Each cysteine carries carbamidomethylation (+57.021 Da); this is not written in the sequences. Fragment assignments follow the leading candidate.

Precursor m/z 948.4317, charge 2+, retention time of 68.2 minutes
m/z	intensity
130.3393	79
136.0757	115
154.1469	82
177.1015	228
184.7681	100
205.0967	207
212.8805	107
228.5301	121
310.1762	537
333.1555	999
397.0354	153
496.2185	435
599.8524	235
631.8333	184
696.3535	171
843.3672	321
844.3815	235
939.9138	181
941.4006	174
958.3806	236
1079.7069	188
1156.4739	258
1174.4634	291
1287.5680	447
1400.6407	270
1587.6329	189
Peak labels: y2 = 310.1762 | y7 = 843.3672 | y10 = 1174.4634 | y11 = 1287.5680 | y12 = 1400.6407 | b2 = 205.0967 | b3 = 333.1555 | b4 = 496.2185 | y10-H2O = 1156.4739 | a2 = 177.1015 | precursor-NH3^2 = 939.9138 | imm. Y = 136.0757
Proposed peptides:
* GFQYILESDHHSGDYK (highly likely)
PTMs: none; Chemical formula: C85H118N22O28; Calculated mass: 1894.8486 Da; Error: +0.1 ppm; Share of listed intensity explained: 66%; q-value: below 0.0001; Protein match: Beta-crystallin A4 (Cryba4, Q9JJV0); Residues: 159-174; Species: Mus musculus

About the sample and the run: Derived from Mus musculus. Sample details: material: retina; genotype: Pde6b rd10 homozygous; health: retinitis pigmentosa model; time: postnatal day 38; setting: dark rearing to postnatal day 28, then cyclic light rearing for 9 days; sex: female. The digestion used trypsin. Note that the data were acquired on Q Exactive with HCD fragmentation.